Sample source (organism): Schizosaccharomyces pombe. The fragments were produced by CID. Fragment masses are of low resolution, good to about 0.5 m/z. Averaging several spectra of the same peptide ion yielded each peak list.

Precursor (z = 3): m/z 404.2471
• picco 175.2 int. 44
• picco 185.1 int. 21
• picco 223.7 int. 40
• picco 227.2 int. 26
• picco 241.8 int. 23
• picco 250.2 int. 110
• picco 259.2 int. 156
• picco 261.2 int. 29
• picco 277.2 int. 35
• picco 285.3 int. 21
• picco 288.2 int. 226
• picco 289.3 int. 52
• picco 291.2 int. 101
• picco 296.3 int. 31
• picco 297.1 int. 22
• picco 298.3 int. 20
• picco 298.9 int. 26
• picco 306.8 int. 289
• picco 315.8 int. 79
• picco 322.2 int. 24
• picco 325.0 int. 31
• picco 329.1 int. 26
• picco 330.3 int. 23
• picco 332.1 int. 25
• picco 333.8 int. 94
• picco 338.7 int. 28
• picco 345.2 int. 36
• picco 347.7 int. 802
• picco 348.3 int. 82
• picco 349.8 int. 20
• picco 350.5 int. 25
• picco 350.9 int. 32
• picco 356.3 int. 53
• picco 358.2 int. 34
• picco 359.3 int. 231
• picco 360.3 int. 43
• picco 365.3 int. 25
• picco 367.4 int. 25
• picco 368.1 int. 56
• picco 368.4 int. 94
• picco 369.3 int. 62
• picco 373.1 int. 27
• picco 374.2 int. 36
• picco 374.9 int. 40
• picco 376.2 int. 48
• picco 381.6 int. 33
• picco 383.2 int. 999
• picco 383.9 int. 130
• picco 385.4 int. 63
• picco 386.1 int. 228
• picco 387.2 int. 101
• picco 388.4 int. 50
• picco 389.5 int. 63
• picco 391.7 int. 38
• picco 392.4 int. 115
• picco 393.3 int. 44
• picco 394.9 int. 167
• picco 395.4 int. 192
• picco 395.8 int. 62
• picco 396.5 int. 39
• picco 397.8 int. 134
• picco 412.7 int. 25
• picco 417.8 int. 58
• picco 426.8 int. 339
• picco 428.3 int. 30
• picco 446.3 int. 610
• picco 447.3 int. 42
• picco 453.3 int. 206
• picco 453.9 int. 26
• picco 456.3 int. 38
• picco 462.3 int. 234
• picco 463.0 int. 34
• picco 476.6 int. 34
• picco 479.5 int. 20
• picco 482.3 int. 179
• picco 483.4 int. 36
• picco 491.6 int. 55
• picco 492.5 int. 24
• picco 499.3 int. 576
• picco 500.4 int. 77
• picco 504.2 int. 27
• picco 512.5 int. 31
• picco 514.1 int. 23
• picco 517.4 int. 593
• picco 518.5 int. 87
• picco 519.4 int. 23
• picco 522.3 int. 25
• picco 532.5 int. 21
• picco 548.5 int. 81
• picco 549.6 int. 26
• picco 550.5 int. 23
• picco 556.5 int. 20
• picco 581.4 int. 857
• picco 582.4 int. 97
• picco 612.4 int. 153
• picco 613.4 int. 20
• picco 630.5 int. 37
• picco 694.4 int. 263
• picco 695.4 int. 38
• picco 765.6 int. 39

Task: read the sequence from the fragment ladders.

Precursor m/z 404.2471 at 3+ works out to 1209.719 Da neutral mass.

y series read C-terminus first; origin at water plus a proton (19.018):
y1 175.2: +156.2 = R
y2 288.2: +113.0 = L/I
y3 359.3: +71.1 = A
y4 446.3: +87.0 = S
y5 517.4: +71.1 = A
y6 630.5: +113.1 = L/I
Difference between MH+ and the last y ion: 580.2 = unidentified residues

b ions: N-terminus first, starting mass one proton (1.007):
b ion 482.3: +481.3 = unidentified residues
b ion 581.4: +99.1 = V
b ion 694.4: +113.0 = L/I

Sequence with mass gaps: (481.3 Da)VLASALR. L = Leu or Ile.

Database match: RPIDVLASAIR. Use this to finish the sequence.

481.3: RPID, 481.265 by calculation
Peptide mass: 1209.719 Da (calculated).

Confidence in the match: confident
Assignments: 175.2 y(1) | 250.2 y(5)-H2O 2+ | 259.2 y(5) 2+ | 288.2 y(2) | 291.2 b(5) 2+ | 306.8 y(6)-H2O 2+ | 347.7 b(6) 2+ | 359.3 y(3) | 360.3 y(3) isotope | 383.2 b(7) 2+ | 426.8 b(8) 2+ | 446.3 y(4) | 447.3 y(4) isotope | 453.3 b(9)-H2O 2+ | 462.3 b(9) 2+ | 482.3 b(4) | 483.4 b(4) isotope | 517.4 y(5) | 518.5 y(5) isotope | 581.4 b(5) | 582.4 b(5) isotope | 612.4 y(6)-H2O | 630.5 y(6) | 694.4 b(6) | 695.4 b(6) isotope